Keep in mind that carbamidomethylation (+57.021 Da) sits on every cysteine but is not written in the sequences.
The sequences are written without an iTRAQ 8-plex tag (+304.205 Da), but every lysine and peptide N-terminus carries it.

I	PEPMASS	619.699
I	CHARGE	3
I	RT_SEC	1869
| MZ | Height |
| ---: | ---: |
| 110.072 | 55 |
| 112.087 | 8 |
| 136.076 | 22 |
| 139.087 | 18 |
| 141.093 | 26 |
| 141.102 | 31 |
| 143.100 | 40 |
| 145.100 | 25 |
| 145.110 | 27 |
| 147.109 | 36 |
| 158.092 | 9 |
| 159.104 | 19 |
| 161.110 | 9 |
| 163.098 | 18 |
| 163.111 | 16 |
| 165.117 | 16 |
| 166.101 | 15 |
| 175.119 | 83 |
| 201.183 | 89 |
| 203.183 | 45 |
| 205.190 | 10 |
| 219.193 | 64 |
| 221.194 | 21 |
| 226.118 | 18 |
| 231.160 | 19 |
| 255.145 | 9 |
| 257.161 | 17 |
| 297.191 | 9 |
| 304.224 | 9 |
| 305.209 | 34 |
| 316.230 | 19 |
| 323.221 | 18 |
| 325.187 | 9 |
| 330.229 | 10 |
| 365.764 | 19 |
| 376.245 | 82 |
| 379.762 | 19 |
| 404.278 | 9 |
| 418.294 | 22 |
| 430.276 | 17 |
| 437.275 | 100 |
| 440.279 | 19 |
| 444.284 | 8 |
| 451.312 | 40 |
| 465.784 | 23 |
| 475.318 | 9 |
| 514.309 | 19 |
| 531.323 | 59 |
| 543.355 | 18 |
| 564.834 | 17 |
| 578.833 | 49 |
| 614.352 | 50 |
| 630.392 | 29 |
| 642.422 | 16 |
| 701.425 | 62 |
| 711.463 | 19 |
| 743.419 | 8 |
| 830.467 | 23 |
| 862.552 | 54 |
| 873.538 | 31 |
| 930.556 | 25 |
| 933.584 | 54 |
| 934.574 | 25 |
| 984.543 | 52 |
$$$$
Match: RVVVDGPEAVTGVVR (firm, 99%)
Molecular formula: C74[13C]7H141N24[15N]O24; Calculated monoisotopic mass: 1856.0786 Da; Share of listed intensity explained: 42%; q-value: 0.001; Protein match: Large ribosomal subunit protein eL14 domain-containing protein (PCOR1329_LOCUS17984, A0ABN9R989); Location: 81-95; Observed mass: 1856.075 Da; Order not fixed by the main ion series: G12-V14
Annotated peaks: [(112.087, "imm(R-NH3)"), (158.092, "y1-NH3"), (175.119, "y1"), (231.160, "b1^2+"), (257.161, "y2-NH3"), (305.209, "tag ion"), (330.229, "b3^2+"), (379.762, "b4^2+"), (430.276, "y4"), (437.275, "b5^2+"), (465.784, "b6^2+"), (514.309, "b7^2+"), (531.323, "y5"), (543.355, "b2-NH3"), (578.833, "b8^2+"), (614.352, "b9^2+"), (630.392, "y6"), (642.422, "b3-NH3"), (701.425, "y7"), (830.467, "y8"), (873.538, "b5"), (930.556, "b6"), (984.543, "y10")]

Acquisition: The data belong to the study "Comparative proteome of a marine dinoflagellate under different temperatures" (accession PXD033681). Organism(s): Prorocentrum donghaiense. Recorded for this sample: material: cells; medium: K medium in filtered seawater (30 psu); itraq mix: 19, 22, 25 and 28 °C, two biological replicates each. Digestion: trypsin. Recorded with HCD fragmentation (instrument: Q Exactive).